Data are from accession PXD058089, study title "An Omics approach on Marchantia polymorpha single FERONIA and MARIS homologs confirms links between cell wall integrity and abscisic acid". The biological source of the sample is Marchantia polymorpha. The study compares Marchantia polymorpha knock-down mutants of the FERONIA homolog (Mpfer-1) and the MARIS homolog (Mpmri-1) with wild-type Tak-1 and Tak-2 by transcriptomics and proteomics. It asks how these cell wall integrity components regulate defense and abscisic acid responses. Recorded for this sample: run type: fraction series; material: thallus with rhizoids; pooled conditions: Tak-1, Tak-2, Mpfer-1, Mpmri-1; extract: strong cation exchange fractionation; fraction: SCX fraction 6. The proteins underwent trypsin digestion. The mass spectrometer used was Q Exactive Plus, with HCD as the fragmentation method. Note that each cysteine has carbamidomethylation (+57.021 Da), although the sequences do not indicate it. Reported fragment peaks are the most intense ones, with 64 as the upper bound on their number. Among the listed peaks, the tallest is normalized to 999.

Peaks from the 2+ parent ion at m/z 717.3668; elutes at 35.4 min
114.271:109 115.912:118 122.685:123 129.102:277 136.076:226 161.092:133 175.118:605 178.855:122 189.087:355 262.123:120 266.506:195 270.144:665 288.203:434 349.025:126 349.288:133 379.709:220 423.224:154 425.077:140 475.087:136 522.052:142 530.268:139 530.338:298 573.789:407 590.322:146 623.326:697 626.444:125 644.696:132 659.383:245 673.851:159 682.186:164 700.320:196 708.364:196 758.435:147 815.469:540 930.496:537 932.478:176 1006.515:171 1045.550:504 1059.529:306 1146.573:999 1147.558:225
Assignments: y1+ at 175.118, y5+ at 530.338, y6+ at 659.383, y8+ at 815.469, y9+ at 930.496, y10+ at 1059.529, y10++ at 530.268, y11+ at 1146.573, y11++ at 573.789, y12++ at 623.326, y13++ at 673.851, b2+ at 189.087, b3-H2O+ at 270.144, a2+ at 161.092, prec-H2O++ at 708.364
Proposed peptide: STVSEDGVEGGLKR
Estimated confidence: 0.99
Mods: none
Mass error: +2.3 ppm
Share of listed intensity explained: 57%
Bonds covered: 9 of 13
Organism: Marchantia polymorpha
Measured neutral mass: 1432.719 Da
Stretches of unproven order: G7-V8, G10-K13